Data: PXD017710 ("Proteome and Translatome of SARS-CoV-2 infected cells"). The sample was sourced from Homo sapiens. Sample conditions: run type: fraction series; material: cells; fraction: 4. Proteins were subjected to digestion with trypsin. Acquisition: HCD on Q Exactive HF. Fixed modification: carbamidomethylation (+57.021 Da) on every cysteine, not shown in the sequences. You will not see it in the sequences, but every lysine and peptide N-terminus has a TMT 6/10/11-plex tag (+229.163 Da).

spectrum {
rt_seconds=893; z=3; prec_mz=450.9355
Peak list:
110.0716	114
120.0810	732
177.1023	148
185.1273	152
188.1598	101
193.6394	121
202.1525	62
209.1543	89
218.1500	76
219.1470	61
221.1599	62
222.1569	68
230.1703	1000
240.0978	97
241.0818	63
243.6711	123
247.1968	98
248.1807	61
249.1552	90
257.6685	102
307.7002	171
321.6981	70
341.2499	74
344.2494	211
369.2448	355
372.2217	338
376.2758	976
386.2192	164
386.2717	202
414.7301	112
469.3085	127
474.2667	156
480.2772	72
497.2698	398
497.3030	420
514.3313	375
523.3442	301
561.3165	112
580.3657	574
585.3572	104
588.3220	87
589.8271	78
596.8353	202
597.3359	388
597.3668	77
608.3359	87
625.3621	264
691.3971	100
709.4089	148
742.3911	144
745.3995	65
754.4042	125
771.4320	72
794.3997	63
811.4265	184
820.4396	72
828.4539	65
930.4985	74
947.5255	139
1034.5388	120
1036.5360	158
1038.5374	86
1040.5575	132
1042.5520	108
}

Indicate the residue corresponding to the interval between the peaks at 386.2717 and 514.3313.
The spacing comes out at 128.0596. That corresponds to glutamine (Q), residue mass 128.0586.

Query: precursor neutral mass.
1349.785 Da; that is (m/z − 1.00728) times 3.

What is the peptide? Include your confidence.
RQQEGFK
Estimated confidence: 99%
Runners-up: none

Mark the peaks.
  376.28 y1
  523.34 y2
  580.37 y3
  709.41 y4
  386.27 b1
  193.64 b1(2+)
  514.33 b2
  257.67 b2(2+)
  321.70 b3(2+)
  771.43 b4
  386.22 b4(2+)
  828.45 b5
  414.73 b5(2+)
  691.40 y4-18
  820.44 y5-17
  497.30 b2-17
  249.16 b2-17(2+)
  625.36 b3-17
  754.40 b4-17
  811.43 b5-17
  120.08 imm. F
  230.17 intact tag

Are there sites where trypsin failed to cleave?
1, on the C-terminal side of R1.

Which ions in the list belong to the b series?
b1, b2, b3, b4 and b5.

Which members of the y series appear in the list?
y1, y2, y3 and y4.

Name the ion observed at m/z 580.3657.
m/z 580.3657 is labelled y3, which refers to the last 3 residues (GFK), charge 1+.